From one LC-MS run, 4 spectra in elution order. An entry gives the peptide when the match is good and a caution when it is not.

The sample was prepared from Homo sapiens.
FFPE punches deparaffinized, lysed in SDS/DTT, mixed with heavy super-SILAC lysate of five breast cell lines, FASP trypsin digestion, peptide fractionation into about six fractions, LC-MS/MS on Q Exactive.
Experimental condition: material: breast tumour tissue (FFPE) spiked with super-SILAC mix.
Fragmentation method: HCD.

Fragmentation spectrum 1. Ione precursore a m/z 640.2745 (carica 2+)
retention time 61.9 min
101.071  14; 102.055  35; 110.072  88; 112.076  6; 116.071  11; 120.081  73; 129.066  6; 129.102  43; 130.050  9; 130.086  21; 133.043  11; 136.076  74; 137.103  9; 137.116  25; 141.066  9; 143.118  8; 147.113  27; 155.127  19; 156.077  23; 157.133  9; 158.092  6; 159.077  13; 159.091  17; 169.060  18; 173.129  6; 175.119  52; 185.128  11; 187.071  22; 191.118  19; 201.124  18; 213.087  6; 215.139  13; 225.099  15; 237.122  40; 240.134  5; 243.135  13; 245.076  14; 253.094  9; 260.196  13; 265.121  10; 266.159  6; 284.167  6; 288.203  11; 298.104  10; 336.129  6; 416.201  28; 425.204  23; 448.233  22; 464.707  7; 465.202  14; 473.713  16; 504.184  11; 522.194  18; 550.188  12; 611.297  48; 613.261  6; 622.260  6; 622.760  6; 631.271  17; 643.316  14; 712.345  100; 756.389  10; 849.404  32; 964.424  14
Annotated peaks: y1 = 175.12; y2 = 288.20; y3 = 448.23; y4 = 611.30; y5 = 712.35; y6 = 849.40; y6++ = 425.20; y7 = 964.42; b2 = 187.07; y1-NH3 = 158.09; y6-H2O++ = 416.20; y7-H2O++ = 473.71; b2-H2O = 169.06; b3-H2O = 298.10; b5-H2O = 550.19; a1 = 102.06; a2 = 159.08; precursor-H2O++ = 631.27; int(N[Deamidated]H-CO) = 225.10; int(TY-CO) = 237.12; int(EN[Deamidated]) = 245.08; int(N[Deamidated]H) = 253.09; int(TY) = 265.12; imm(H) = 110.07; imm(C(cam)) = 133.04; imm(Y) = 136.08
Likeliest peptide: EGEN[Deamidated]HTYC[Carbamidomethyl]IR
Confidence in the match: very high, 99%
Backbone bonds with an ion: 8 of 9

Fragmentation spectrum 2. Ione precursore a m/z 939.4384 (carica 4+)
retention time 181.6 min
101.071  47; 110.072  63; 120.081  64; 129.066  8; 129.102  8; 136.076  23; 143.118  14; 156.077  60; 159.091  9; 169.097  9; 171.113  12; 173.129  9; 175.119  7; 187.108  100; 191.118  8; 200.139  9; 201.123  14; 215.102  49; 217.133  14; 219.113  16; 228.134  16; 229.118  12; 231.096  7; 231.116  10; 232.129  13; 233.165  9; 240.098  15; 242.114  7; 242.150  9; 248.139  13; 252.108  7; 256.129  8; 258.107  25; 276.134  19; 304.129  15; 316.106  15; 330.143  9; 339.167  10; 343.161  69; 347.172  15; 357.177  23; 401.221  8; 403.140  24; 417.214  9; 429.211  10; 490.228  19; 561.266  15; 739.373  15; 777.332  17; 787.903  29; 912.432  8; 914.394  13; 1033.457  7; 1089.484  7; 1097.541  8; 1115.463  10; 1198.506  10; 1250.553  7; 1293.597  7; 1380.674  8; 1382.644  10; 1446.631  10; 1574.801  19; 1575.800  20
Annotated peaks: y1 = 156.08; y2 = 316.11; y3 = 403.14; y7 = 777.33; y8 = 914.39; y11 = 1115.46; y14 = 1446.63; b2 = 215.10; b3 = 343.16; b4 = 490.23; b5 = 561.27; y12-CH4SO = 1198.51; a2 = 187.11; int(AV-CO) = 143.12; int(AV) = 171.11; int(IS-CO) = 173.13; int(FA-CO) = 191.12; int(VQ-CO) = 200.14; int(IS) = 201.12; int(FA) = 219.11; int(VQ) = 228.13; int(VE) = 229.12; int(EQ-H2O) = 240.10; int(LQ) = 242.15; int(QF-CO) = 248.14; int(HGG) = 252.11; int(EQ) = 258.11; int(QF) = 276.13; int(VEQ-H2O) = 339.17; int(QFA) = 347.17; int(VEQ) = 357.18; imm(Q) = 101.07; imm(H) = 110.07; imm(F) = 120.08
Likeliest peptide: DVQFAVEQVLQEEHFDASHVALM[Oxidation]GGSHGGFISC[Carbamidomethyl]H
Confidence in the match: high, 90%
Backbone bonds with an ion: 11 of 33

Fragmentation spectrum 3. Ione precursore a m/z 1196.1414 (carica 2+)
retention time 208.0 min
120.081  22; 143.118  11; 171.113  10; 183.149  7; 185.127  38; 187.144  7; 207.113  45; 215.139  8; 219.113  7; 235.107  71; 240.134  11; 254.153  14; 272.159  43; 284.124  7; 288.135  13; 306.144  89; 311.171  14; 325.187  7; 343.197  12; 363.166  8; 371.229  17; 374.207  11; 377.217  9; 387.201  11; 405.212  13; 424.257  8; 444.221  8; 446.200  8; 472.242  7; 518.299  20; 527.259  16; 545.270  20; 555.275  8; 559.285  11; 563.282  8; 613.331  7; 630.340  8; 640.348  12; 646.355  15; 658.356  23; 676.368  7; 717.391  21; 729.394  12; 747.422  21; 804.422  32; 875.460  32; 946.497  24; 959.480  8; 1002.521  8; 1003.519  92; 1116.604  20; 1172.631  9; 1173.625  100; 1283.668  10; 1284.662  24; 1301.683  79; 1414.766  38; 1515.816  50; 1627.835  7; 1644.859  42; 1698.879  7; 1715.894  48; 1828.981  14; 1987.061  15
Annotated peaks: y8 = 946.50; y9 = 1003.52; y10 = 1116.60; y11 = 1173.63; b2 = 219.11; imm(F) = 120.08
Likeliest peptide: FAAIC[Carbamidomethyl]IAQ[Deamidated]ITKGLGMDDALLLR
Confidence in the match: low, 40%
Other candidates: FAAIC[Carbamidomethyl]IAQITKGLGMDDALLLR isolated at M+1 (very low, 20%)
The 1 Da shift has two readings: isotope or deamidation.

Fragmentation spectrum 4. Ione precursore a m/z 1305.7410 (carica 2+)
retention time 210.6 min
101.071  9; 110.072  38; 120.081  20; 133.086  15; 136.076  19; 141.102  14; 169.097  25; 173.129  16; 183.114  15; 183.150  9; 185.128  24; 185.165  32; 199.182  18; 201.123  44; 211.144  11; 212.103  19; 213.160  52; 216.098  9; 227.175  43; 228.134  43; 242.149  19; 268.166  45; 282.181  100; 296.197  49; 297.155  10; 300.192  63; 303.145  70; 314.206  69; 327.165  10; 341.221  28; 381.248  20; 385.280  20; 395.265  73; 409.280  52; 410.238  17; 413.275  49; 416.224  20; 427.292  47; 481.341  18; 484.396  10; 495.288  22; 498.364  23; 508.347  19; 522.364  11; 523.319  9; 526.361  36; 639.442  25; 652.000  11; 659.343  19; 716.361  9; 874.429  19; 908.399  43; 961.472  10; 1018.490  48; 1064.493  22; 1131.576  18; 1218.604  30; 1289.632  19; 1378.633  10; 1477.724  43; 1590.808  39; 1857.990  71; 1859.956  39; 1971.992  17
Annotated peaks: y2 = 303.15; y3 = 416.22; y6 = 659.34; y8 = 874.43; y9 = 961.47; y10 = 1018.49; y11 = 1131.58; y12 = 1218.60; y13 = 1289.63; y15 = 1477.72; y16 = 1590.81; y19 = 1857.99; y20 = 1971.99; b2 = 213.16; b3 = 300.19; b4 = 413.28; b5 = 526.36; b6 = 639.44; b3-H2O = 282.18; b4-H2O = 395.27; b5-H2O = 508.35; a2 = 185.17; a4 = 385.28; a5 = 498.36; int(PA-CO) = 141.10; int(PA) = 169.10; int(SL-CO) = 173.13; int(SL-H2O) = 183.11; int(LL-CO) = 199.18; int(SL) = 201.12; int(NP) = 212.10; int(SQ) = 216.10; int(LL) = 227.18; int(LN) = 228.13; int(PAV) = 268.17; int(SLL-H2O) = 296.20; int(SLL) = 314.21; int(PAVL) = 381.25; int(SLLL) = 427.29; imm(Q) = 101.07; imm(H) = 110.07; imm(F) = 120.08
Likeliest peptide: LVSLLLNPAVLSTASLGSSQGSVIHF
Confidence in the match: very high, 99%
Backbone bonds with an ion: 17 of 25